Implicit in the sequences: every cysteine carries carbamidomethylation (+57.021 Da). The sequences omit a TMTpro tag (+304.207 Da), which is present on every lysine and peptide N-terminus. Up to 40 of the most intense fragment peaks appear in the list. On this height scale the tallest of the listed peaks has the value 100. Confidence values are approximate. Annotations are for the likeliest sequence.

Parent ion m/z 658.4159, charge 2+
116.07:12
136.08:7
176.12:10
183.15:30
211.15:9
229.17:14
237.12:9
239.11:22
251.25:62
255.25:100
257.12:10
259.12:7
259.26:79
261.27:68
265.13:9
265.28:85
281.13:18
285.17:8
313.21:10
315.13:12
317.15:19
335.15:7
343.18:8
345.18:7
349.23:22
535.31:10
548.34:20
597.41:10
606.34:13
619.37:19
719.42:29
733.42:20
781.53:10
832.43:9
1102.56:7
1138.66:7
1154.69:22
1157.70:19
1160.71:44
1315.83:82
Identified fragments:
597.41 → y5
781.53 → y7
535.31 → b2
606.34 → b3
719.42 → b4
1315.83 → parent
Matches: {"TEALPLLVR": "40%"}
Measured neutral mass: 1314.817 Da

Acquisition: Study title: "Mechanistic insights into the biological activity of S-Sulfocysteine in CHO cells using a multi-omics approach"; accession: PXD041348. Sampled organism(s): Cricetulus griseus. Conditions of this sample: run type: fraction series; strain: CHO-K1 GS; material: cells; extract: tryptic peptides, high pH reversed-phase fraction; fraction: fraction 3. The digestion used trypsin. Analysis was carried out on timsTOF Pro.